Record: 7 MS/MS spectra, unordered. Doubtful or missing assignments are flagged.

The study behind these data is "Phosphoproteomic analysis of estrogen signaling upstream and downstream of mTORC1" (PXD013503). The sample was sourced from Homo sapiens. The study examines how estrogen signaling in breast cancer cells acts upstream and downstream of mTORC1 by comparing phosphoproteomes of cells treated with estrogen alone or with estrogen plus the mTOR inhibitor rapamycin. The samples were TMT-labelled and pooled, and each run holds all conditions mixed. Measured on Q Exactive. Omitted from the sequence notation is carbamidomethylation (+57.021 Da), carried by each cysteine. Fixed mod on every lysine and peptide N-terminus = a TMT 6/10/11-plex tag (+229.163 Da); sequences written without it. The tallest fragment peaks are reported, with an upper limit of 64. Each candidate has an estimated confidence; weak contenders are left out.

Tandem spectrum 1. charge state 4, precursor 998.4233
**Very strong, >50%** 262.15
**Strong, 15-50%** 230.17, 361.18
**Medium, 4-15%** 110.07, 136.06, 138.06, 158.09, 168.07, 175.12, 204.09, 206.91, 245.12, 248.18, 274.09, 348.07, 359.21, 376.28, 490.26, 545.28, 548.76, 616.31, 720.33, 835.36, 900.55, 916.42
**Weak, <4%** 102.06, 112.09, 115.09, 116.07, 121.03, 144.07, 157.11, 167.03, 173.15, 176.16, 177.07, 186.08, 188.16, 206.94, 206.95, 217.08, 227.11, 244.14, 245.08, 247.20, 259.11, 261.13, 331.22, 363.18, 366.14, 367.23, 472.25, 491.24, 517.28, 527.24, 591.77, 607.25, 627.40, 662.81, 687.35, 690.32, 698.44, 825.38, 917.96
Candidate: no confident match

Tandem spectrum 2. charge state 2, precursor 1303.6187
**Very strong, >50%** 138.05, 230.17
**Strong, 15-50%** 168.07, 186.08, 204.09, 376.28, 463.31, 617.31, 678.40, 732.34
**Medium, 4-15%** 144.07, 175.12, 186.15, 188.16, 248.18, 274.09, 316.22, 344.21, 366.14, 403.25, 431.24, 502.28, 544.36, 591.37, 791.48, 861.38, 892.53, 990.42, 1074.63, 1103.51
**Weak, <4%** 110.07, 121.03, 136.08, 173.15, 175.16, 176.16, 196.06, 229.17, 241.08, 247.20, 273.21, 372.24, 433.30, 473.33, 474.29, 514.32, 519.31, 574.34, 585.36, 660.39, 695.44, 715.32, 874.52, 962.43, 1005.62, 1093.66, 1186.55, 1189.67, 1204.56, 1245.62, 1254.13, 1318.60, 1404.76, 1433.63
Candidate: NSADDEELTNDS(ph)LTLSQSK as its M+1 isotope
Certainty: 98%
Elemental formula: C98[13C]8H176N25[15N]2O46P
Fragment matches: 376.28 y(1) +K | 463.31 y(2) +S | 591.37 y(3) +Q | 678.40 y(4) +S | 791.48 y(5) +L | 892.53 y(6) +T | 1005.62 y(7) +L | 344.21 b(1) +N | 431.24 b(2) +S | 502.28 b(3) +A | 617.31 b(4) +D | 732.34 b(5) +D | 861.38 b(6) +E | 990.42 b(7) +E | 1103.51 b(8) +L | 1204.56 b(9) +T | 1318.60 b(10) +N | 1433.63 b(11) +D | 574.34 y(3)-NH3 | 660.39 y(4)-H2O | 874.52 y(6)-H2O | 1074.63 y(8)-H3PO4 | 1189.67 y(9)-H3PO4 | 1404.76 y(11)-H3PO4 | 715.32 b(5)-NH3 | 1186.55 b(9)-H2O | 316.22 a(1) | 403.25 a(2) | 474.29 a(3) | 962.43 a(7) | 1254.13 precursor-H3PO4 2+ | 230.17 whole tag

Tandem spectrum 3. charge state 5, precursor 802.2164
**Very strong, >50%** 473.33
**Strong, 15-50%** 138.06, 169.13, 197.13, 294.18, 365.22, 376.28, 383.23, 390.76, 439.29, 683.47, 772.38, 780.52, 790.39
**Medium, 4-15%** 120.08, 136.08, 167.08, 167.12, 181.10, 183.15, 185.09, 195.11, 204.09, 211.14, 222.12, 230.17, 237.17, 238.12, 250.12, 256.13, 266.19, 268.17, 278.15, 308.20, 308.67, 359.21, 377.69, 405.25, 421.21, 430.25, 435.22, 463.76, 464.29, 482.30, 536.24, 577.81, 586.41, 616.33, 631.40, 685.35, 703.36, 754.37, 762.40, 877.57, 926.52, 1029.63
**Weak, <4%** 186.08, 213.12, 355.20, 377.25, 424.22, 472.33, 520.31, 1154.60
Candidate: unknown

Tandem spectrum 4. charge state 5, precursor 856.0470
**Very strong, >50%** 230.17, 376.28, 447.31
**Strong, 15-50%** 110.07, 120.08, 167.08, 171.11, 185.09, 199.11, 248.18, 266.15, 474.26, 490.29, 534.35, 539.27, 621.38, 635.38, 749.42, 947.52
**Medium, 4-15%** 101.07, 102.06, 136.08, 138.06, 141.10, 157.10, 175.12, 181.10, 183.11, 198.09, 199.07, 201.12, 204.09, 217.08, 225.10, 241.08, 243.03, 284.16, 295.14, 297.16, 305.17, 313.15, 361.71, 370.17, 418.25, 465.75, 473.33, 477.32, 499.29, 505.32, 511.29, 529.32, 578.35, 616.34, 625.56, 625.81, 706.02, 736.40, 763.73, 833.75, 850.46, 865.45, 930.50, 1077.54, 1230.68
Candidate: none found

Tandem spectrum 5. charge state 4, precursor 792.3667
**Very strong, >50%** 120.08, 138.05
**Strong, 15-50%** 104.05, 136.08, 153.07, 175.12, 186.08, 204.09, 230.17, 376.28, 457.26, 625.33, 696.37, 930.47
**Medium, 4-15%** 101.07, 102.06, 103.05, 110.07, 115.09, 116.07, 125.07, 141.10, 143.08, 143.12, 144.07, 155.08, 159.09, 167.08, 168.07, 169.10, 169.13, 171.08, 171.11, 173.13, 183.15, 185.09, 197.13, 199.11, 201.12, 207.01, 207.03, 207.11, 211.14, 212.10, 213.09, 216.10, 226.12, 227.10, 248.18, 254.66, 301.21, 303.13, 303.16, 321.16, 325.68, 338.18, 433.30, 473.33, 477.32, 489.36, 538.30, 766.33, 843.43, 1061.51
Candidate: none found

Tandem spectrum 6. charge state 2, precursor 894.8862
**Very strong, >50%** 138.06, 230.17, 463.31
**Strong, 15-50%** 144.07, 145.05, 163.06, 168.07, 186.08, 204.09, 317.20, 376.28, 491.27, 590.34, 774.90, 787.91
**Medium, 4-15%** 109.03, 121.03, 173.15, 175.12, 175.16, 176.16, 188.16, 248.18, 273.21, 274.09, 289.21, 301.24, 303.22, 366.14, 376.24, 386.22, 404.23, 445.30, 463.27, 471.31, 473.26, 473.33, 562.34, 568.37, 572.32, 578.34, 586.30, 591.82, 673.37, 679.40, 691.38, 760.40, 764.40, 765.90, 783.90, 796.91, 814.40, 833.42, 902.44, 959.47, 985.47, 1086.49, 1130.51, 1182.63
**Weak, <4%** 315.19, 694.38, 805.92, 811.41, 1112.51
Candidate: SSSVTS(ph)S(ph)GEDSK
Certainty: 95%
Elemental formula: C60[13C]8H117N15[15N]2O34P2
Fragment matches: 376.28 y(1) +K | 463.31 y(2) +S | 578.34 y(3) +D | 764.40 y(5) +GE | 317.20 b(1) +S | 404.23 b(2) +S | 491.27 b(3) +S | 590.34 b(4) +V | 691.38 b(5) +T | 445.30 y(2)-H2O | 833.42 y(6)-H3PO4 | 386.22 b(2)-H2O | 473.26 b(3)-H2O | 572.32 b(4)-H2O | 673.37 b(5)-H2O | 760.40 b(6)-H3PO4 | 289.21 a(1) | 376.24 a(2) | 463.27 a(3) | 562.34 a(4) | 230.17 whole tag

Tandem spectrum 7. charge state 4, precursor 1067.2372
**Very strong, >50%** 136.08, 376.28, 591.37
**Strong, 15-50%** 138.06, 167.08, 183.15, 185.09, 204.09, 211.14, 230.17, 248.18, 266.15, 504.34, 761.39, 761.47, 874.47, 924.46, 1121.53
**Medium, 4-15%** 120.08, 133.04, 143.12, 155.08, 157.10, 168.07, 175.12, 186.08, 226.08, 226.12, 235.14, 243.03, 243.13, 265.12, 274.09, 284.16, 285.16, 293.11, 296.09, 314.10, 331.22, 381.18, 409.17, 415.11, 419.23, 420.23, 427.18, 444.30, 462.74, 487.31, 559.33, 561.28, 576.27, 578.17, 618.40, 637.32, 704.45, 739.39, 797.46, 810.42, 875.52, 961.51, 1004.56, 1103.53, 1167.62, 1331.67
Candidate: no confident match